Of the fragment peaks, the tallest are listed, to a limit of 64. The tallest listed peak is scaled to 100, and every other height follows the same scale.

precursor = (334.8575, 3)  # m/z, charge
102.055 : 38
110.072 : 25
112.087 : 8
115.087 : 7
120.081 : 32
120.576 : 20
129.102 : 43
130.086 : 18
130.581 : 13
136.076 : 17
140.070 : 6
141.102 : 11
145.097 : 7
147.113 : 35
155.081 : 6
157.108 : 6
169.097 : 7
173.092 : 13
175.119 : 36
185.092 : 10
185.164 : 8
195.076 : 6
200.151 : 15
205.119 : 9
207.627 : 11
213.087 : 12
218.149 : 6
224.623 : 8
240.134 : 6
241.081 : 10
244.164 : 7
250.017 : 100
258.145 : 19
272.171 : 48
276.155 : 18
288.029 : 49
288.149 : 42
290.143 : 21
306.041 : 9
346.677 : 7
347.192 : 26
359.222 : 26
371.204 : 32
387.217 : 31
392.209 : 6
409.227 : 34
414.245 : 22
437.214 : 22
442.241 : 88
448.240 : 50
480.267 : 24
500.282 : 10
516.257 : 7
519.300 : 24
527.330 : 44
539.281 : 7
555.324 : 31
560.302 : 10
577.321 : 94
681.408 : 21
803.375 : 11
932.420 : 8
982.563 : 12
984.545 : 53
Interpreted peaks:
| m/z | ion |
|---|---|
| 147.11 | y1 +K |
| 276.16 | y2 +E |
| 347.19 | y3 +A |
| 448.24 | y4 +T |
| 224.62 | y4(2+) |
| 371.20 | b3 +VRD |
| 442.24 | b4 +A |
| 555.32 | b5 +L |
| 129.10 | y1-H2O |
| 130.09 | y1-NH3 |
| 258.15 | y2-H2O |
| 120.08 | b2-NH3(2+) |
| 414.25 | a4 |
| 527.33 | a5 |
| 102.06 | imm(E) |
| 112.09 | imm(R-NH3) |
Sequences that fit:
#1 VRDALTAEK (99%)
Mods: none
Calculated monoisotopic mass: 1001.5506 Da
Bonds covered: 6 of 8
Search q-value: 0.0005
Precursor neutral mass: 1001.551 Da

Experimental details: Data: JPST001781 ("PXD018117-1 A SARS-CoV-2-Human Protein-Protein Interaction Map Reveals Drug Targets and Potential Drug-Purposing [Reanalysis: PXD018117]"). The digest was prepared with trypsin. For these measurements the instrument was Q Exactive Plus.